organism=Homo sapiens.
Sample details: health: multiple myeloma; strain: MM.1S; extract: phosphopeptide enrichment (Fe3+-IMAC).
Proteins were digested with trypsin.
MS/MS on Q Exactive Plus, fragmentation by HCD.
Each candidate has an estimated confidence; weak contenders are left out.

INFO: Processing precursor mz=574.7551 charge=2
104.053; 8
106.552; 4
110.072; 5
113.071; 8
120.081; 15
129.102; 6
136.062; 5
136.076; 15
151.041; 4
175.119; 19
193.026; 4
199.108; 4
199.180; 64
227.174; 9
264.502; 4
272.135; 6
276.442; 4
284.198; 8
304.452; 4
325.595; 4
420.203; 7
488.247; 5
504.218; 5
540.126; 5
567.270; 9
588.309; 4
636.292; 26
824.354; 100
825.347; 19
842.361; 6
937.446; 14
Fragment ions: 175.119 -> y1 +R, 420.203 -> y3 +MN, 567.270 -> y4 +F, 227.174 -> b2 +LL, 284.198 -> b3 +G, 272.135 -> y2-NH3, 636.292 -> y5-H3PO4, 824.354 -> y7-H3PO4, 937.446 -> y8-H3PO4, 199.180 -> a2, 104.053 -> M immonium, 120.081 -> F immonium
Candidate: LLGMS[+79.9663]FMNR
Chance of being right: 0.99
Modified residues: phosphorylation on S5 | Chemical formula: C46H78N13O15PS2 | Precursor error: +3.2 ppm | Backbone bonds with an ion: 5 of 8 | Source protein: Leucyl-cystinyl aminopeptidase (LNPEP, Q9UIQ6) | Measured neutral mass: 1147.496 Da | Residues the ladder does not order: M4-S5, M7-N8